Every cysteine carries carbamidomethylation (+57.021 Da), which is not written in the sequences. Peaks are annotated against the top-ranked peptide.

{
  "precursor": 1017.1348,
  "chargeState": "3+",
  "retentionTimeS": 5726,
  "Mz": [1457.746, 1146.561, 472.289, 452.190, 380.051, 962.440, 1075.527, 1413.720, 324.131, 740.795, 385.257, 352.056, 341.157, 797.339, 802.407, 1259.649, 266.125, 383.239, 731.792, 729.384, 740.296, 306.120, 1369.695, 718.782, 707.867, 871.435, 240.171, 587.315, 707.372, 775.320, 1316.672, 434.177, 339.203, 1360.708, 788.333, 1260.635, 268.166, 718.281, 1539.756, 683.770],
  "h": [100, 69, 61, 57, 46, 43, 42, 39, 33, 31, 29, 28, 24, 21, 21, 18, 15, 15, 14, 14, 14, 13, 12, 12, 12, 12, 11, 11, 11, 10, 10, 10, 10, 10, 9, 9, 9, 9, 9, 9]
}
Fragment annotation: y3 = 385.257, y4 = 472.289, y5 = 587.315, y7 = 802.407, y8 = 962.440, y9 = 1075.527, y10 = 1146.561, y11 = 1259.649, y12 = 1360.708, y13 = 1457.746, y13^2+ = 729.384, b3 = 324.131, b4 = 452.190, b13^2+ = 740.296, b3-18 = 306.120, b4-18 = 434.177, HQ internal = 266.125, QPL internal = 339.203
Best hit: ADHQPLTEASYVNLPTIALCNTDSPLR with an iron(III) ion in place of three protons (+52.911 Da) (unlocalised)
Certainty: 0.90

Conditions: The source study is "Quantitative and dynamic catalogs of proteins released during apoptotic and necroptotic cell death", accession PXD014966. The sample originates from Homo sapiens. Sample conditions: time: 3 h; method: label-free. The digest was prepared with trypsin. Fragmentation = HCD.